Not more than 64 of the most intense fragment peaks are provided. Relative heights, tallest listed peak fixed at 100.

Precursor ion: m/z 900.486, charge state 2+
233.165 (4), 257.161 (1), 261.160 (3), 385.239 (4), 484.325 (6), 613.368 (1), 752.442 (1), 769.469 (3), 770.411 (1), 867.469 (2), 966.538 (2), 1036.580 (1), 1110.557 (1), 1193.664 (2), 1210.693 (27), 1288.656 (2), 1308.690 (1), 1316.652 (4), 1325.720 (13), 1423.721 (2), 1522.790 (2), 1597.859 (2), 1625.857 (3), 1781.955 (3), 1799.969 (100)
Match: FLVDDGGLVDREPIVR
Confidence: 0.90
Mods: none
Molecular formula: C80H130N22O25
Share of listed intensity explained: 95%
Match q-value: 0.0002
Residues whose order the peaks leave open: F1-L2, V3-D4, G6-D10, P13-V15
Interpreted peaks: precursor (1799.969); y11 (1210.693); y12 (1325.720); y4 (484.325); b12 (1316.652); a2 (233.165); b2 (261.160); b15 (1625.857); y6 (769.469); y13-NH3 (1423.721); a15 (1597.859); y8-NH3 (966.538); a12 (1288.656); y14-NH3 (1522.790); y11-NH3 (1193.664); y7-NH3 (867.469); y12-NH3 (1308.690); y5 (613.368); y14^2 (770.411); y2-NH3 (257.161); y6-NH3 (752.442)

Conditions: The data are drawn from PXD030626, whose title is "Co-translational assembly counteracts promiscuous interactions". The sample analysed here came from Saccharomyces cerevisiae. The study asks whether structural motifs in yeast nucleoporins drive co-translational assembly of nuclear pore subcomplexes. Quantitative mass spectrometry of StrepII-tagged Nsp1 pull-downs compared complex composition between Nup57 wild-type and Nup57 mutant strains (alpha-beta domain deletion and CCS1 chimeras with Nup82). Protein digestion was performed with trypsin. The measurements were made on Orbitrap Fusion Lumos. Charge deconvolution was applied to those fragments whose charge was readable.